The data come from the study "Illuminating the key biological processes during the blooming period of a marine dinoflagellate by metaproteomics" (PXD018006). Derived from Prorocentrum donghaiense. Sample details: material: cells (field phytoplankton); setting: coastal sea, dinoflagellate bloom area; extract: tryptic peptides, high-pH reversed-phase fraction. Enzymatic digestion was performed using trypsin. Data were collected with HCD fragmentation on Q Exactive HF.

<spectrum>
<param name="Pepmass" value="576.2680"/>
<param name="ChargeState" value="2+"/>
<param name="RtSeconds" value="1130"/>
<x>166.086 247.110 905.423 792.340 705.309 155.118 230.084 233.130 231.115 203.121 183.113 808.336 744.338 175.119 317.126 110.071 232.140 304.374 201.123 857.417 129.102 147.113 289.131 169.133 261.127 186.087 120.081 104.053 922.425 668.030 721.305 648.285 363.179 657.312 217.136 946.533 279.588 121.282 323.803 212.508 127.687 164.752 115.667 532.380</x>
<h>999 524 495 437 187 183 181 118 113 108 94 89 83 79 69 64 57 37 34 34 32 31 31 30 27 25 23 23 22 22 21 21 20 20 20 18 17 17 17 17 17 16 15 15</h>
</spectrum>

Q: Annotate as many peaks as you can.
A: 175.12 y1 +R | 232.14 y2 +G | 363.18 y3 +M | 648.29 y6 +GNN | 705.31 y7 +G | 792.34 y8 +S | 905.42 y9 +I | 247.11 b2 +VM[Oxidation] | 183.11 b2-CH4SO | 201.12 IS internal | 233.13 M[Oxidation]I-CO internal | 261.13 M[Oxidation]I internal | 104.05 M immonium

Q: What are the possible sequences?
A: VM[Oxidation]ISGGNNMGR
Probability correct: 99%
Also possible: n/a

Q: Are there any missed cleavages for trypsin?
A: None.

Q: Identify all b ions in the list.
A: b2.